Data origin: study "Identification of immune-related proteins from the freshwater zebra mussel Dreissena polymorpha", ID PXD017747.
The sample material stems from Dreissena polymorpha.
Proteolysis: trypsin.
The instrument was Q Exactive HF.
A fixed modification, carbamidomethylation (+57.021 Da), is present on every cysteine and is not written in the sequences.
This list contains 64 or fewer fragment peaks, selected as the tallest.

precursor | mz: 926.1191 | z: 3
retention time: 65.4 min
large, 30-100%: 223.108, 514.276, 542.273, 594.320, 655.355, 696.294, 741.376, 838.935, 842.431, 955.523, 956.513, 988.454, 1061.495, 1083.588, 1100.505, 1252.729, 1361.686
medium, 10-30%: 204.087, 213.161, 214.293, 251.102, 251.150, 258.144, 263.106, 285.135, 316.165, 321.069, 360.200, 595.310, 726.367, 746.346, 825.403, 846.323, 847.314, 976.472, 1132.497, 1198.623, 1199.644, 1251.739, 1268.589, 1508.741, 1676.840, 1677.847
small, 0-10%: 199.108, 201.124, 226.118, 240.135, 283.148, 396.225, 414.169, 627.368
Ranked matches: {"GVTFHIGDSADPAFYDKLTFPHGQR": "99%"}
Molecular formula: C127H182N34O37
Mass error: -1.8 ppm
Bonds covered: 13 of 24
Peak identities: 360.200 y(3), 594.320 y(5), 741.376 y(6), 842.431 y(7), 955.523 y(8), 1083.588 y(9), 1198.623 y(10), 1361.686 y(11), 1508.741 y(12), 1676.840 y(14), 838.935 y(14)^2, 1061.495 y(19)^2, 258.144 b(3), 542.273 b(5), 655.355 b(6), 1100.505 b(11), 1268.589 b(13), 825.403 y(7)-17, 240.135 b(3)-18, 514.276 a(5), 201.124 int VT, 251.150 int HI, 285.135 int FH, 316.165 int PAF, 1677.847 y(14) M+1